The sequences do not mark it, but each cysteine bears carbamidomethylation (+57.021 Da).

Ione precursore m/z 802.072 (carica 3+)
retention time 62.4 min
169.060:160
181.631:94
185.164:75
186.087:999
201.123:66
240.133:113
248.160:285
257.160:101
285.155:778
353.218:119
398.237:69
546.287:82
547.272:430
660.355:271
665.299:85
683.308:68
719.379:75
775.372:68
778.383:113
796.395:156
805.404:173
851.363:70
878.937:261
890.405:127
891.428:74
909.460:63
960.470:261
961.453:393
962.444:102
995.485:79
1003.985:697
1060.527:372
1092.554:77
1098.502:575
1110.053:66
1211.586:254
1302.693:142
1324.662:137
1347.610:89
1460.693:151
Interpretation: ANVISYFGDLLIHADDLPSDTK
P(correct): 99%
Chemical formula: C108H166N26O36; Bonds covered: 14 of 21; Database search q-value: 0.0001; From protein: GTPase-activating protein BEM2/IPL2 (BEM2, P39960); Residues: 762-783; Taxon: Saccharomyces cerevisiae; Measured neutral mass: 2403.194 Da; Order taken from the database: A1-N2, G8-D9, H13-A14, P18-D20, T21-K22
Assigned peaks:
169.060 b_2-17
186.087 b_2
201.123 internal IS
248.160 y_2
257.160 a_3
285.155 b_3
398.237 b_4
547.272 y_5
660.355 y_6
719.379 y_13(2+)
796.395 prec-17(3+)
805.404 y_15(2+)
878.937 y_16(2+)
890.405 y_8
960.470 y_17(2+)
1003.985 y_18(2+)
1060.527 y_19(2+)
1098.502 y_10
1110.053 y_20(2+)
1211.586 y_11
1324.662 y_12

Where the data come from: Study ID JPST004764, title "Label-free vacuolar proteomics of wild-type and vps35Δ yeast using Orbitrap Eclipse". Species sampled: Saccharomyces cerevisiae. Sample details: strain: BY4741; material: isolated vacuoles; genotype: vps35 deletion; time: stationary phase. Digestion was done with trypsin. The spectra come from Orbitrap Eclipse, and fragmentation was by HCD.